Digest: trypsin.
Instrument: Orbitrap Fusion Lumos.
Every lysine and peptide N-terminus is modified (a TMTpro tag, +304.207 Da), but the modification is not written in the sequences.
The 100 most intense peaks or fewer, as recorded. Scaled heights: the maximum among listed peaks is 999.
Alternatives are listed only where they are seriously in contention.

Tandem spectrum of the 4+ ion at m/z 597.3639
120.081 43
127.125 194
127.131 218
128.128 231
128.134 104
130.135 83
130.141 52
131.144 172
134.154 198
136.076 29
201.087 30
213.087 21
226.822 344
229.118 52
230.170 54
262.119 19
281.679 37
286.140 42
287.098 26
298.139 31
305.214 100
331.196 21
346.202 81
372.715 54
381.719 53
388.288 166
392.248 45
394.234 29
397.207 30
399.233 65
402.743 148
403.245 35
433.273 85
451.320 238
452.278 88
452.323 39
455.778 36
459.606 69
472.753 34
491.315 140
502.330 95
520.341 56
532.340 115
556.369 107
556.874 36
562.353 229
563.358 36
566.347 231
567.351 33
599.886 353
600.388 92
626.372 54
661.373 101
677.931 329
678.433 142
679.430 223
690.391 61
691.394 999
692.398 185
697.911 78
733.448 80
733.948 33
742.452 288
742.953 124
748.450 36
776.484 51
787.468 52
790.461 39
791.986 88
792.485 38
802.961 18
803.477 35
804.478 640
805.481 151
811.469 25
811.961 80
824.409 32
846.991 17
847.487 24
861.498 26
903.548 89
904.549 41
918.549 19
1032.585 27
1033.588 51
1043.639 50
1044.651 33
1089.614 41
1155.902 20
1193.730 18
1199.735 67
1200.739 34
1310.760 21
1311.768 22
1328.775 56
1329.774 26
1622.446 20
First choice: SVAELVEGVSKLDK
How sure: almost certain
Modified residues: only the fixed ones | Molecular formula: C88[13C]21H187N19[15N]6O32 | Calculated monoisotopic mass: 2385.4301 Da | Mass error: -1.5 ppm | Explained intensity: 71% | Cleavages seen: 13 of 13 | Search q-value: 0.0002 | Residues the ladder does not order: none
Fragment matches: y1 (451.320) | y2 (566.347) | y3 (679.430) | y4++ (556.369) | y5++ (599.886) | y7++ (677.931) | y8++ (742.452) | y9++ (791.986) | b1 (392.248) | b2 (491.315) | b3 (562.353) | b4 (691.394) | b5 (804.478) | b6 (903.548) | b7 (1032.585) | b8 (1089.614) | y8-H2O++ (733.448) | a5 (776.484) | int AE (201.087) | int VE (229.118) | int VEG (286.140) | int SK-H2O (502.330) | int SK (520.341) | int SKLD (748.450) | tag ion (305.214) | reporter (127.125) | reporter (127.131) | reporter (128.128) | reporter (128.134) | reporter (130.135) | reporter (130.141) | reporter (131.144) | reporter (134.154) | y1 13C (452.323) | y4++ 13C (556.874) | b3 13C (563.358) | y2 13C (567.351) | y5++ 13C (600.388) | y7++ 13C (678.433) | b4 13C (692.398) | y8-H2O++ 13C (733.948) | y8++ 13C (742.953) | y9++ 13C (792.485) | b5 13C (805.481) | b6 13C (904.549)